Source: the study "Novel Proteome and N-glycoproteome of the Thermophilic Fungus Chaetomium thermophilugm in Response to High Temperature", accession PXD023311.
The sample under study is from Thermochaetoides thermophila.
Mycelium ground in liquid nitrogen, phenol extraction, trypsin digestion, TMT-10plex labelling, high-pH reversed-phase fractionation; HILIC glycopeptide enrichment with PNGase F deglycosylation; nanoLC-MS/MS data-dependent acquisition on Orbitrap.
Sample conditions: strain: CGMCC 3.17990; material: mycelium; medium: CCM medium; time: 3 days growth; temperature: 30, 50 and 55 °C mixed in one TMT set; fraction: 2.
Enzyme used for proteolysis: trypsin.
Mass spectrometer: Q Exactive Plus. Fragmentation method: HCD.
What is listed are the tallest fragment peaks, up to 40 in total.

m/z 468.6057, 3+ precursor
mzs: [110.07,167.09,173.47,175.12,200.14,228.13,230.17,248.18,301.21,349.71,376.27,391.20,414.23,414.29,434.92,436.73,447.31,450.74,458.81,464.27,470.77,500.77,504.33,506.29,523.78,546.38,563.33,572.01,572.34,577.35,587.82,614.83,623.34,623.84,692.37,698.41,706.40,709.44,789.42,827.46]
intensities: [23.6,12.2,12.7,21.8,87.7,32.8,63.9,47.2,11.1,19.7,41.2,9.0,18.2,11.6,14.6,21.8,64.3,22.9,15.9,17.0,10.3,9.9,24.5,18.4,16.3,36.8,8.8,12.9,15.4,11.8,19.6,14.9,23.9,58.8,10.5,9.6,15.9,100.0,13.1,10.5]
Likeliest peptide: (tmt)-YAIEH(cam)GAK(tmt)
Estimated confidence: 90%
Alternatives: nothing close
Monoisotopic mass: 1402.7974 Da | Precursor error: -1.5 ppm | Intensity explained: 37% | Cleavages seen: 7 of 7 | Protein: Phosphoglycerate kinase (CTHT_0037370, G0S7X8) | Location: 50-57 | Species: Chaetomium thermophilum | Measured neutral mass: 1402.795 Da | Residues whose order the peaks leave open: none
Fragment annotation:
110.07 → immonium H
230.17 → tag ion
349.71 → y4++
376.27 → y1
414.23 → y5++
447.31 → y2
450.74 → b5++
464.27 → b2
470.77 → y6++
504.33 → y3
506.29 → y7++
577.35 → b3
698.41 → y4
706.40 → b4
827.46 → y5